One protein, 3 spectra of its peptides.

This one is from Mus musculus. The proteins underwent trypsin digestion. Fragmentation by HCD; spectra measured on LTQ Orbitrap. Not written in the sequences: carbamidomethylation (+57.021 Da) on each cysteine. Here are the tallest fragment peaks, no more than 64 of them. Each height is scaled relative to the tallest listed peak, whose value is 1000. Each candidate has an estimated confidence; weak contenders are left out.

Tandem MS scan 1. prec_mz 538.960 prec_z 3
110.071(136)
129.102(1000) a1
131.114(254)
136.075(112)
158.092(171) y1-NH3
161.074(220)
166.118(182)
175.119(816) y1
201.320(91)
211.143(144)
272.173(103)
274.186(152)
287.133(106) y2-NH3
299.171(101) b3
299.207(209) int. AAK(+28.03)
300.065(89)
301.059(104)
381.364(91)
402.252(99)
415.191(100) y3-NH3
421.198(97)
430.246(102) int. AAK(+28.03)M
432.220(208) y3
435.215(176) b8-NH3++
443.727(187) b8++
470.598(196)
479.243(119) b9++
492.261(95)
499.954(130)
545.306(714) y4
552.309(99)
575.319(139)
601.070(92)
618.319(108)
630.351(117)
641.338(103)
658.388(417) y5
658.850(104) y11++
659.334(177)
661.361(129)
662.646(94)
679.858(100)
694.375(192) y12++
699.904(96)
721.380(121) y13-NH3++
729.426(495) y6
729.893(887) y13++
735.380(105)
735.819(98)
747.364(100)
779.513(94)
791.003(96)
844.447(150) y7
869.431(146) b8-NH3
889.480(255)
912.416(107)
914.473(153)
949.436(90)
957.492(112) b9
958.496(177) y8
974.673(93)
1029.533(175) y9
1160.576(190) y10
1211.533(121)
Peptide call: (+28.03)-QAAK(+28.03)MANDAILQER
ID confidence: 90%

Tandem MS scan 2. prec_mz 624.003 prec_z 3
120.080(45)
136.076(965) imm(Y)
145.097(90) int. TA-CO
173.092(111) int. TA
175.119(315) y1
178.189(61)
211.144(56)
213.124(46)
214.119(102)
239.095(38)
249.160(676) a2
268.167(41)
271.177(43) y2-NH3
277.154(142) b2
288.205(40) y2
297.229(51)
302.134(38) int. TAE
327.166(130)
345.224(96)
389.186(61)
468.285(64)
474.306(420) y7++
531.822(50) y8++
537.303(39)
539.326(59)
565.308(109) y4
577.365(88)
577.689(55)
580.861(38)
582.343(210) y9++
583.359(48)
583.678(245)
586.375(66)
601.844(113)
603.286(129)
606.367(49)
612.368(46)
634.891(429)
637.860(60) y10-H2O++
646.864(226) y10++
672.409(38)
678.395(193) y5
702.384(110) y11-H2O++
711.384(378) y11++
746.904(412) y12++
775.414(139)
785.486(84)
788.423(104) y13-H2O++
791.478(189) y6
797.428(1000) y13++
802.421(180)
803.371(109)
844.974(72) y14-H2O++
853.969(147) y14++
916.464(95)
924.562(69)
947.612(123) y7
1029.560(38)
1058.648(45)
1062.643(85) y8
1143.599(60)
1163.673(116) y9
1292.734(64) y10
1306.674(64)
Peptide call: YLTAEETDK(+28.03)IINYLR
ID confidence: 90%

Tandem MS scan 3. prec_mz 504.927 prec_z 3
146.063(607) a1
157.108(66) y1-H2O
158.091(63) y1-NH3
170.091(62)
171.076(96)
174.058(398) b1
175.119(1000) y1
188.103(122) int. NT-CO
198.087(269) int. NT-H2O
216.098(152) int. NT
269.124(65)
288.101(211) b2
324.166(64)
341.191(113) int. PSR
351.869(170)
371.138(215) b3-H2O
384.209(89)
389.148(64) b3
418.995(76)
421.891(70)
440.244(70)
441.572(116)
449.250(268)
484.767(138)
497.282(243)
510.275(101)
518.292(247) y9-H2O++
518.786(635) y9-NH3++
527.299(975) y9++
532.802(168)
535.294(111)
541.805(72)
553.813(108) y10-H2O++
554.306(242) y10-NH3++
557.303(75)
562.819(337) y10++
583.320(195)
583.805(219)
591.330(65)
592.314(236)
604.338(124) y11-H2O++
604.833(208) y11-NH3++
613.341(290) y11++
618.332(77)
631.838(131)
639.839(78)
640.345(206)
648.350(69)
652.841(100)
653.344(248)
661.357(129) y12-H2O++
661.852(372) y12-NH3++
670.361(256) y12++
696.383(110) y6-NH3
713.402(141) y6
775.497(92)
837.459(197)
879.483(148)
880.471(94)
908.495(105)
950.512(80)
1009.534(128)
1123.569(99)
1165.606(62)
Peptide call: (+42.01)-MNTAPSRPSPTRR
ID confidence: 90%

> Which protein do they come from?
Nuclear receptor coactivator 5 (Ncoa5, Q91W39).

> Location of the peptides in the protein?
MNTAPSRPSPTRR (1-13), QAAKMANDAILQER (312-325), YLTAEETDKIINYLR (354-368).

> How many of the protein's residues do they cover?
They cover 42 of 579 residues (7%).